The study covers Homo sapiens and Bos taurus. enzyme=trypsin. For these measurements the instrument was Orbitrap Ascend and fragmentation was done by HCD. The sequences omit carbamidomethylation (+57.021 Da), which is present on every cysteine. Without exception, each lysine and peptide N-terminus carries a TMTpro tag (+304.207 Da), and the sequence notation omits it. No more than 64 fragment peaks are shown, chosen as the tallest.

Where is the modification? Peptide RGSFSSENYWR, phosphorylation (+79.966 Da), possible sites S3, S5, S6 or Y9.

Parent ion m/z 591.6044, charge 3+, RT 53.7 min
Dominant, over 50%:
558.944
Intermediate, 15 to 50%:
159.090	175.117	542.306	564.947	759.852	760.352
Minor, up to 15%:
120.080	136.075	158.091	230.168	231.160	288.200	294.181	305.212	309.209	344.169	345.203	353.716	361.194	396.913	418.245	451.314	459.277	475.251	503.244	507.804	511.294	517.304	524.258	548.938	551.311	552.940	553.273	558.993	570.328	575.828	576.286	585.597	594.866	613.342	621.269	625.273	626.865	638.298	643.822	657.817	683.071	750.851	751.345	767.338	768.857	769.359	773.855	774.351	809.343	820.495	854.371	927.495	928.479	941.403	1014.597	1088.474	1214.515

RGS[+79.9663]FSSENYWR, modified at S3. When tested against y7 at 941.403 and y8 at 1088.474, the placement at S3 holds and the placement at S5 does not. The assignment to S3 agrees with y6 at 854.371, y7 at 941.403 and y8 at 1088.474, while the assignment to S6 does not. It is S3, and not Y9, that fits y6 at 854.371, y7 at 941.403 and y8 at 1088.474.

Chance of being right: 99%
Ion assignments:
175.117	y1
361.194	y2
524.258	y3
638.298	y4
767.338	y5
854.371	y6
941.403	y7
1088.474	y8
231.160	b1^2
625.273	b8^2
158.091	y1-17
344.169	y2-17
621.269	y4-17
1214.515	y10-98
294.181	b3-98^2
576.286	b8-98^2
657.817	b9-98^2
750.851	b10-98^2
558.944	parent-98^3
585.597	parent-18^3
120.080	imm F
136.075	imm Y
159.090	imm W
305.212	cleaved tag